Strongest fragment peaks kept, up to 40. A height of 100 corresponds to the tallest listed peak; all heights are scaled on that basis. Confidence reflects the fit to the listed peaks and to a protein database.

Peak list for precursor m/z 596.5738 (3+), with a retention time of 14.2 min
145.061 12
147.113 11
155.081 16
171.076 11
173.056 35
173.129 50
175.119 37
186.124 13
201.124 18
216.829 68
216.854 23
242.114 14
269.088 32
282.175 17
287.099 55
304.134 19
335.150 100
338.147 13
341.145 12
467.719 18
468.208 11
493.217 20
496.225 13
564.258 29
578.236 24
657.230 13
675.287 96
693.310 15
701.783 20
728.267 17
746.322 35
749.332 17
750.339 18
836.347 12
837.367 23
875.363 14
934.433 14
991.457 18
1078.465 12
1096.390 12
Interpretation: DGNVTC(cam)EHEAPGADC(cam)R [firm]
Modifications: carbamidomethylation on C6 and carbamidomethylation on C15 | Formula: C68H106N24O29S2 | Cleavages seen: 9 of 15 | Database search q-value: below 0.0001 | Source protein: Fascin (FSCN1, Q3MHK9) | Neutral mass: 1786.700 Da
Ions assigned:
335.150 y2+
675.287 y6+
287.099 b3+
173.129 internal VT-CO
175.119 y1+
173.056 b2+
746.322 y7+
269.088 b3-H2O+
578.236 y5+
701.783 y12++
201.124 internal VT
155.081 internal PG
875.363 y8+
338.147 y6++
145.061 a2+
341.145 internal PGAD
1096.390 b10-NH3+

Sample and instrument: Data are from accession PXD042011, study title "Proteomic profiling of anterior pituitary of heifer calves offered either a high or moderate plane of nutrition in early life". Source organism: Bos taurus. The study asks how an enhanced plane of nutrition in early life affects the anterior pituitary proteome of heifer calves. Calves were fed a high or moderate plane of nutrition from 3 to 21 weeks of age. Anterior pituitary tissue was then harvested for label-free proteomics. Experimental condition: material: anterior pituitary; time: 21 weeks of age. The digesting enzyme was trypsin. Acquired on Q Exactive HF with HCD.